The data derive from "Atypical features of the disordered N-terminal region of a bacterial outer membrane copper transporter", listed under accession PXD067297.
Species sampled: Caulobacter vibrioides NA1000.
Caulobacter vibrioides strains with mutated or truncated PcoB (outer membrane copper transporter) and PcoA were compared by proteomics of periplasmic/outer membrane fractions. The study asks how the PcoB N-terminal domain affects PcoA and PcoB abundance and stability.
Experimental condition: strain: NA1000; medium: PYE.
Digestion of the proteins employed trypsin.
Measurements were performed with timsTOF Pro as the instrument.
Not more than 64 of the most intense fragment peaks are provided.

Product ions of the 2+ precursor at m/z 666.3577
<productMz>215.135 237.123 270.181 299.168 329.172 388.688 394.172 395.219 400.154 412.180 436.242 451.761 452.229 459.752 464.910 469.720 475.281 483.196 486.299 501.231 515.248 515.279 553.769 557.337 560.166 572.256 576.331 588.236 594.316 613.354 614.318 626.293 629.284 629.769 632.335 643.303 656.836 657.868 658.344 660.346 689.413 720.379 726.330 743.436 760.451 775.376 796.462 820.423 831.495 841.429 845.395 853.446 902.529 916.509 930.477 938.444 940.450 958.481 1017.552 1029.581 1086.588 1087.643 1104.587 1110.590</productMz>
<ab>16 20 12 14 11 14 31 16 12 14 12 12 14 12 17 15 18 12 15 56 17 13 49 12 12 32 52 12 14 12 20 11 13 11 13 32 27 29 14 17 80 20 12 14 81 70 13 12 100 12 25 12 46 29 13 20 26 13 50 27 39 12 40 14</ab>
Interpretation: GGLSDAAALTNTLK
Probability: 99%
Formula: C56H98N16O21
Backbone bonds with an ion: 8 of 13
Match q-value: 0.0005
Organism: Caulobacter vibrioides
Precursor neutral mass: 1330.701 Da
Cleavage: one end was not made by the enzyme
Order not shown by the fragments: G1-L3, N11-K14
Labelled peaks: 412.180 b5-H2O+, 451.761 y9++, 475.281 y4+, 501.231 b6+, 572.256 b7+, 576.331 y5+, 643.303 b8+, 689.413 y6+, 743.436 y7-NH3+, 760.451 y7+, 831.495 y8+, 902.529 y9+, 1017.552 y10+, 1086.588 y11-H2O+, 1104.587 y11+